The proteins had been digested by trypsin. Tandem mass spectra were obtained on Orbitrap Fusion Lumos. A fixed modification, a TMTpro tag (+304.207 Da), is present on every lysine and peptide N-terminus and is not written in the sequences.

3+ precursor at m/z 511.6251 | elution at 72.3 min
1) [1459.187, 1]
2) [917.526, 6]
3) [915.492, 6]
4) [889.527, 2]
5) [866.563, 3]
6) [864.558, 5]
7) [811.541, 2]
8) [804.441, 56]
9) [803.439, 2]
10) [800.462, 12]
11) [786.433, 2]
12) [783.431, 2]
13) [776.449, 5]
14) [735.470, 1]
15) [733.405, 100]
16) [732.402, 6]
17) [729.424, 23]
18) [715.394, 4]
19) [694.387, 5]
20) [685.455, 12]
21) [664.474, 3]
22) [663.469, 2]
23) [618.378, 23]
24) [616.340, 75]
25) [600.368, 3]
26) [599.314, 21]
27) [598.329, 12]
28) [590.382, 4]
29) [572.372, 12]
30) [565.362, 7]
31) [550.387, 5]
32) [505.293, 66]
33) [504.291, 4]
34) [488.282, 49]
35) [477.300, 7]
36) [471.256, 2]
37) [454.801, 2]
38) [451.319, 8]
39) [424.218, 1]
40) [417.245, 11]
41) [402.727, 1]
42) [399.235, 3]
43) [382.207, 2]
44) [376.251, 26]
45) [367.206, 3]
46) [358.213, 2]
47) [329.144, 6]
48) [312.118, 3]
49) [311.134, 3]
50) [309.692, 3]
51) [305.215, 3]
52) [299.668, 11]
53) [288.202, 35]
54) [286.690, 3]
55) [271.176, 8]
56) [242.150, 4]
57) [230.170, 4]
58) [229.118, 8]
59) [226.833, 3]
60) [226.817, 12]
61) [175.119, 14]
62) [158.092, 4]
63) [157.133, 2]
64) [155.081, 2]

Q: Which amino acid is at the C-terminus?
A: Arginine (R)

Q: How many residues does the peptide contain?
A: The peptide is 11 residues long.

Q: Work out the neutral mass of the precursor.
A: 1531.853 Da, from (m/z − 1.00728) × 3.

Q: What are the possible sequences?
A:
* AELDALQAEIR	very strong

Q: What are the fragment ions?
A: 733.405 [b4]; 616.340 [y5]; 505.293 [b2]; 804.441 [b5]; 488.282 [y4]; 288.202 [y2]; 376.251 [b1]; 618.378 [b3]; 729.424 [y6]; 599.314 [y5-NH3]; 175.119 [y1]; 598.329 [y5-H2O]; 800.462 [y7]; 299.668 [y5-H2O 2+]; 417.245 [y3]; 271.176 [y2-NH3]; 229.118 [LD internal]; 477.300 [a2]; 329.144 [QAE internal]; 915.492 [y8]; 917.526 [b6]; 776.449 [a5]; 242.150 [LQ internal]; 715.394 [b4-H2O]; 158.092 [y1-NH3]; 590.382 [a3]; 399.235 [y3-H2O]; 305.215 [tag ion]; 311.134 [QAE-H2O internal]; 600.368 [b3-H2O]; 889.527 [a6]; 471.256 [y4-NH3]; 786.433 [b5-H2O]; 783.431 [y7-NH3]